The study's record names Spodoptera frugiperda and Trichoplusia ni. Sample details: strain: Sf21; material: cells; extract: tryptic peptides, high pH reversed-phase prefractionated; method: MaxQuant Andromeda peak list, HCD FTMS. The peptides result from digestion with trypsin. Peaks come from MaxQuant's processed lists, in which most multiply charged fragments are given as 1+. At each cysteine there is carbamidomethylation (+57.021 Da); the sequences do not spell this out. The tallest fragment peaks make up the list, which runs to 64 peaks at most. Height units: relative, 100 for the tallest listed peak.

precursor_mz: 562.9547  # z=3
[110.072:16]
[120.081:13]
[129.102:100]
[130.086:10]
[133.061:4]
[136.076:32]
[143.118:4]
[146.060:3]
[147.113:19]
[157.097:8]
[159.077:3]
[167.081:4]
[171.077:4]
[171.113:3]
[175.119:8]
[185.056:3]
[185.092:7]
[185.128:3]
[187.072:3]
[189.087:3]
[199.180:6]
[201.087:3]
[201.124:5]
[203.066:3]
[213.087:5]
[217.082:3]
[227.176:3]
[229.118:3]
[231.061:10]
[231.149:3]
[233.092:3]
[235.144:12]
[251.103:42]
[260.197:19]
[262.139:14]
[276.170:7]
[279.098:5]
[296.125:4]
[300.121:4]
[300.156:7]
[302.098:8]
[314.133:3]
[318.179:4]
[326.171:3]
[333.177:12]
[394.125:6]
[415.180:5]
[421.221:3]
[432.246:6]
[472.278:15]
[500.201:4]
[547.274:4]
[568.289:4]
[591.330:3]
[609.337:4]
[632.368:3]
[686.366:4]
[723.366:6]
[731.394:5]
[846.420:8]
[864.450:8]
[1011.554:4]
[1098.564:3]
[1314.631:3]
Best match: FKPSEADW[Trp->Kynurenin]LHPDIK, 85% / other, 15%
Molecular formula: C78H115N19O23
Intensity explained: 42%
Bonds covered: 7 of 13
Residues whose order the peaks leave open: F1-K2, S4-E5, A6-L9, P11-D12
Explained peaks:
- 129.10: y(1)-H2O
- 147.11: y(1)
- 260.20: y(2)
- 110.07: imm(H)
- 472.28: y(4)
- 120.08: imm(F)
- 130.09: y(1)-NH3
- 276.17: b(2)
- 500.20: PSEAD internal
- 609.34: y(5)
- 296.13: PSE-H2O internal
- 1314.63: y(11)
- 314.13: PSE internal
- 1098.56: y(9)
- 591.33: y(5)-H2O
- 326.17: PDI internal